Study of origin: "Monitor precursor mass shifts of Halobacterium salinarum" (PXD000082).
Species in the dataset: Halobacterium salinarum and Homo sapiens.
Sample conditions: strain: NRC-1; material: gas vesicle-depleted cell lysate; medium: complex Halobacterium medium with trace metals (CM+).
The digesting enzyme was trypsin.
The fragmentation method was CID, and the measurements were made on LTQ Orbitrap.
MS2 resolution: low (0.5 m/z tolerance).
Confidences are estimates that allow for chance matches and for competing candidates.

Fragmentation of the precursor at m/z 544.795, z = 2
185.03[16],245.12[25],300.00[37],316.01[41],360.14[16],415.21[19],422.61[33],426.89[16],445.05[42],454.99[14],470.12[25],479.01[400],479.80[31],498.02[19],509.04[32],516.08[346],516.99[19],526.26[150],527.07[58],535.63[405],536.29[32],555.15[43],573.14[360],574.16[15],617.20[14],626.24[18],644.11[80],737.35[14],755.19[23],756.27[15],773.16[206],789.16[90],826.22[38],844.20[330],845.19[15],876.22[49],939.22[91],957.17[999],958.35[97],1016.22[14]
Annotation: 245.12 = y2, 316.01 = y3, 445.05 = y4, 516.08 = y5, 789.16 = y8, 876.22 = y9, 300.00 = b3, 573.14 = b6, 644.11 = b7, 773.16 = b8, 844.20 = b9, 957.17 = b10, 555.15 = b6-H2O, 755.19 = b8-H2O, 826.22 = b9-H2O, 939.22 = b10-H2O, 535.63 = p-H2O²⁺, 516.99 = y5 13C, 574.16 = b6 13C, 845.19 = b9 13C, 958.35 = b10 13C
Putative peptide: VISDGTAEALL (0.99)
Modifications: none
Calculated monoisotopic mass: 1087.5761 Da
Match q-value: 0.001
Observed mass: 1087.575 Da